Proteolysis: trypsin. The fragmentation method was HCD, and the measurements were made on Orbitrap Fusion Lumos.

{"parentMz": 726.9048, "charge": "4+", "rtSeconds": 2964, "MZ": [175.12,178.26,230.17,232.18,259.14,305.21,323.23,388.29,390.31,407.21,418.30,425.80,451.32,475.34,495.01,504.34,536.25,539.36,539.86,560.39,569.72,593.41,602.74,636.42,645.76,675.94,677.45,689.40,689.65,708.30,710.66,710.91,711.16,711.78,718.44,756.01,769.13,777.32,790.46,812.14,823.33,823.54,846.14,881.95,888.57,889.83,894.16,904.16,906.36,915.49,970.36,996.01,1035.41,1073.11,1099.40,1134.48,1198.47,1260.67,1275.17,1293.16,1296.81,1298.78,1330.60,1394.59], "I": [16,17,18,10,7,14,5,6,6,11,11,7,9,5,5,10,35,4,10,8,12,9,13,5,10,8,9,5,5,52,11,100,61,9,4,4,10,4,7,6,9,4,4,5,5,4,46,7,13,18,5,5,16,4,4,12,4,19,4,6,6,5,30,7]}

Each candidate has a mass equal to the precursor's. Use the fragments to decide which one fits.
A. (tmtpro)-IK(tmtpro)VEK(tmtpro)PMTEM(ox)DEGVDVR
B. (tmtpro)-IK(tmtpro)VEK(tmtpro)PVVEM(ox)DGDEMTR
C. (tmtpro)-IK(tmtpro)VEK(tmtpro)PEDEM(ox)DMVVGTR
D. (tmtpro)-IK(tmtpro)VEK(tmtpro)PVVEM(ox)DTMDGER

B, peptide (tmtpro)-IK(tmtpro)VEK(tmtpro)PVVEM(ox)DGDEMTR.

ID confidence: 99%
Marked peaks: {"y1": 175.12, "y2-NH3": 259.14, "whole tag": 305.21, "a1": 390.31, "y3": 407.21, "b1": 418.30, "b2^2": 425.80, "b3^2": 475.34, "b5^3": 504.34, "y4": 536.25, "b4^2": 539.86, "b7^3": 569.72, "b8^3": 602.74, "b9^3": 645.76, "y6": 708.30, "prec-CH4SO^4": 710.91, "prec-CH4SO^4 13C": 711.16, "b5^2": 756.01, "b13^3": 790.46, "y7": 823.33, "y8-CH4SO": 906.36, "y8": 970.36, "y9-CH4SO": 1035.41, "y9": 1099.40, "y10-CH4SO": 1134.48, "y10": 1198.47, "y12-CH4SO": 1330.60, "y12": 1394.59}